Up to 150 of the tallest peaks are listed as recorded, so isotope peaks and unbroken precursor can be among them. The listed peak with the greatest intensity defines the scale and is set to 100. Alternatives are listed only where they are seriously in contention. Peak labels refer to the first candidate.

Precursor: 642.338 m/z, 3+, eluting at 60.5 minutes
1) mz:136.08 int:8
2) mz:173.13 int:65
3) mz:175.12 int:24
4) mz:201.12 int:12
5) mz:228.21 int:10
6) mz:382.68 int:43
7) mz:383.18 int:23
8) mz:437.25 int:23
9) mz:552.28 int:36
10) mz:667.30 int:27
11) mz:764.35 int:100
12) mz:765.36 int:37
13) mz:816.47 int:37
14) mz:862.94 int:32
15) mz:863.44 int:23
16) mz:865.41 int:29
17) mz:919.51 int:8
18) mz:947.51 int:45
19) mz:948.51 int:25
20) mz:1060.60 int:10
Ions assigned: 175.12: y1 +R, 437.25: y3 +YV, 552.28: y4 +D, 667.30: y5 +D, 764.35: y6 +P, 382.68: y6++, 865.41: y7 +T, 862.94: y15++, 201.12: b2 +SL, 816.47: b8, 947.51: b9 +M, 1060.60: b10 +L, 173.13: a2, 919.51: a9, 136.08: imm Y, 383.18: y6++ iso1, 765.36: y6 iso1, 863.44: y15++ iso1, 948.51: b9 iso1
Best hit: SLIARFGAMLTPDDYVR (0.99)
Elemental formula: C86H137N23O25S; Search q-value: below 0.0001; Protein match: Soluble lytic murein transglycosylase SdpA (sdpA, A0A0H3C7P1); Protein's organism: Caulobacter vibrioides; Neutral mass: 1923.992 Da

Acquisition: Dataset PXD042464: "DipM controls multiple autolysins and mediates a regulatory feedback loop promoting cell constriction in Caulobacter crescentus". The sample material stems from Caulobacter vibrioides. Experimental condition: strain: NA1000 derivative; material: cells; extract: anti-FLAG co-immunoprecipitation after formaldehyde crosslinking. The peptides result from digestion with trypsin. Acquired on Q Exactive Plus with HCD.